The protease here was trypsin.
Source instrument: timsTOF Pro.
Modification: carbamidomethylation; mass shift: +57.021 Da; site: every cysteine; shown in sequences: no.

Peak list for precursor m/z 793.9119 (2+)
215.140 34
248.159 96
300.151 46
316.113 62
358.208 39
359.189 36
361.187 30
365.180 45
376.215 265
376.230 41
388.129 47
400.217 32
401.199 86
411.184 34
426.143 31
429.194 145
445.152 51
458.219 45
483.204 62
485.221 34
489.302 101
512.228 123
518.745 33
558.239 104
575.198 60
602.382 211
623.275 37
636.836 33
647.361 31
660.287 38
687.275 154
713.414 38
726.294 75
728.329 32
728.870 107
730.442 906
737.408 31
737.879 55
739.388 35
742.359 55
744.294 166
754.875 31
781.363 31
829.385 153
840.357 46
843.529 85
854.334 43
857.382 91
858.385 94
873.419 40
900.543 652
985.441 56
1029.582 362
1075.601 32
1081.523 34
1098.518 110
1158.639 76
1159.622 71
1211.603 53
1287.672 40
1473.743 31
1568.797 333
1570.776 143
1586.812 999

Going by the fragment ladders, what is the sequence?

For the precursor at m/z 793.9119 in charge state 2+, the neutral mass is 1585.809 Da.

y series read C-terminus first; origin at water plus a proton (19.018):
y2 248.159: +229.141 = a gap that fits K + T (order open)
y3 376.215: +128.056 = Q
y4 489.302: +113.087 = L/I
y5 602.382: +113.080 = L/I
y6 730.442: +128.060 = Q
y7 843.529: +113.087 = L/I
y8 900.543: +57.014 = G
y9 1029.582: +129.039 = E
y10 1158.639: +129.057 = E
y11 1287.672: +129.033 = E
y(n) 1473.743: +186.071 = a gap that fits W, or A + D, or E + G (order open)
Step from the final y ion to the whole peptide (MH+): 113.07 = L/I

We read the b series from the N-terminus, starting from a proton (1.007):
b(n) 300.151: +299.144 = a gap that fits L/I + W (order open)
b(n) 429.194: +129.043 = E
b(n) 558.239: +129.045 = E
b(n) 687.275: +129.036 = E
b(n) 744.294: +57.019 = G
b(n) 857.382: +113.088 = L/I
b(n) 985.441: +128.059 = Q
b(n) 1098.518: +113.077 = L/I
b(n) 1211.603: +113.085 = L/I
Remainder from the last b ion to MH+ minus water: 357.20 = a gap, not read here

Reading, N- to C-terminus: L[gap 186.071]EEEGLQLLQ[gap 229.141] (unresolved stretches are given as masses). L = Leu or Ile.

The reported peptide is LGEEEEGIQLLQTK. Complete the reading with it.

The gap of 186.071 is GE, calculated 186.064.
The gap of 229.141 is TK, calculated 229.143.
Total: 1585.820 Da calculated, 1585.809 Da from the precursor.

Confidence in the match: high, 99%
Marked peaks: 248.159 y2, 376.215 y3, 489.302 y4, 602.382 y5, 730.442 y6, 843.529 y7, 900.543 y8, 1029.582 y9, 1158.639 y10, 1287.672 y11, 1473.743 y13, 300.151 b3, 429.194 b4, 558.239 b5, 687.275 b6, 744.294 b7, 857.382 b8, 985.441 b9, 1098.518 b10, 1211.603 b11, 358.208 y3-H2O, 359.189 y3-NH3, 713.414 y6-NH3, 728.870 y13-NH3²⁺, 411.184 b4-H2O, 726.294 b7-H2O, 401.199 a4, 829.385 a8, 1586.812 p, 316.113 int. GEE, 388.129 int. EEE, 445.152 int. GEEE, 858.385 b8 iso1